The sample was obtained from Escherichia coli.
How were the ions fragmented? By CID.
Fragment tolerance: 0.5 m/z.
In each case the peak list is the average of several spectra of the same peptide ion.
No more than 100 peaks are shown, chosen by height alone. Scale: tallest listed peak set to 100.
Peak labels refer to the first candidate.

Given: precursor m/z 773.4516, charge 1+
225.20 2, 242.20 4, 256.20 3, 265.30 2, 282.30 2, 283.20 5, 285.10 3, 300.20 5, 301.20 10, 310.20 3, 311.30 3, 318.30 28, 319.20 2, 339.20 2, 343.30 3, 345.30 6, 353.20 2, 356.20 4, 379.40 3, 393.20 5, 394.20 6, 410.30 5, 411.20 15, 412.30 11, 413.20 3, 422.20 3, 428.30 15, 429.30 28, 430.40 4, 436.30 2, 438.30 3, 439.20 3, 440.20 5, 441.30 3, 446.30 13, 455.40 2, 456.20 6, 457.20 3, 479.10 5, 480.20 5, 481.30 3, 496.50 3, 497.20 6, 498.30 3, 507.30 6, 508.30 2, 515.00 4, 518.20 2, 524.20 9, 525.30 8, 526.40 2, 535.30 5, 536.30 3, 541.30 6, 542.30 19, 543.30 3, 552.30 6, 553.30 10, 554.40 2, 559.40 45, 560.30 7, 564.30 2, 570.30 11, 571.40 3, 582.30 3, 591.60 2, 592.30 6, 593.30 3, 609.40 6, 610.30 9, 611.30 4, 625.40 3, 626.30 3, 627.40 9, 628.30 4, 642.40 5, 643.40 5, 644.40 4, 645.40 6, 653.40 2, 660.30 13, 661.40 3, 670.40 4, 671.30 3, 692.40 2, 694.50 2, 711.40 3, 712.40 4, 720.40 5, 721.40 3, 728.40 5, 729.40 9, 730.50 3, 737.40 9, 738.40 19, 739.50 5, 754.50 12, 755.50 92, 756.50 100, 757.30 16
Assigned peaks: y3 +NGK at 318.30; y4 +Q at 446.30; y5 +L at 559.40; y6 +T at 660.30; b5 at 570.30; b6 +G at 627.40; y3-NH3 at 301.20; y4-NH3 at 429.30; a4 at 428.30; a5 or y5-NH3 at 542.30; precursor-H2O at 755.50; precursor-NH3 at 756.50; y4-NH3 isotope at 430.40; y5 isotope at 560.30; b5 isotope at 571.40; b6 isotope at 628.30; y6 isotope at 661.40
Peptide: ITLQNGK
Conf.: confident
Modifications: none; Matched intensity: 51%; Bonds covered: 6 of 6